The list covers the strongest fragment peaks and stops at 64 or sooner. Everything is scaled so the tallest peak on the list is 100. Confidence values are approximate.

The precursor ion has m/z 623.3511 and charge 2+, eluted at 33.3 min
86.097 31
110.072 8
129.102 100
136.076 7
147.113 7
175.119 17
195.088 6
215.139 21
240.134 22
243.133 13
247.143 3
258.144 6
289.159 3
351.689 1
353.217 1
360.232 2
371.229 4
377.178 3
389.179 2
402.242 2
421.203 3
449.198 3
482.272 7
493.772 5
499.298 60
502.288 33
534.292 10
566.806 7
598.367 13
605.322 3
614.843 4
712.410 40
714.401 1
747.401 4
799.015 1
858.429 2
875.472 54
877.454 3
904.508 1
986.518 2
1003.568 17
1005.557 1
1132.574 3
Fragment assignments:
  175.119 y1
  289.159 y2
  402.242 y3
  499.298 y4
  598.367 y5
  712.410 y6
  875.472 y7
  1003.568 y8
  502.288 y8 2+
  566.806 y9 2+
  243.133 b2
  371.229 b3
  534.292 b4
  747.401 b6
  482.272 y4-NH3
  493.772 y8-NH3 2+
  353.217 b3-H2O
  215.139 a2
  614.843 p-NH3 2+
  240.134 internal-EK-H2O
  258.144 internal-EK
  377.178 internal-YNV
  86.097 Imm-L/I
  136.076 Imm-Y
Match: IEKYNVPLNR
Estimated confidence: 99%
Other candidates: none close
Modified residues: none | Formula: C56H92N16O16 | Precursor mass error: -0.1 ppm | Bonds covered: 9 of 9 | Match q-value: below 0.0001 | Source protein: LIM domain and actin-binding protein 1 (Lima1, Q9ERG0) | Location: 187-196 | Organism: Mus musculus | Measured neutral mass: 1244.688 Da

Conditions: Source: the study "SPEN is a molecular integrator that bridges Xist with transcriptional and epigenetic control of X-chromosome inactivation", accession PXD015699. Species: Mus musculus. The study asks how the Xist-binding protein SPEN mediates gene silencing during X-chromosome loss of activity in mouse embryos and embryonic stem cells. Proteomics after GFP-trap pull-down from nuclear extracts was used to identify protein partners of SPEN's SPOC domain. Conditions of this sample: material: nuclear extract; extract: GFP-trap immunoprecipitate. Enzymatic digestion was performed using trypsin. Recorded with HCD fragmentation (instrument: Q Exactive HF-X).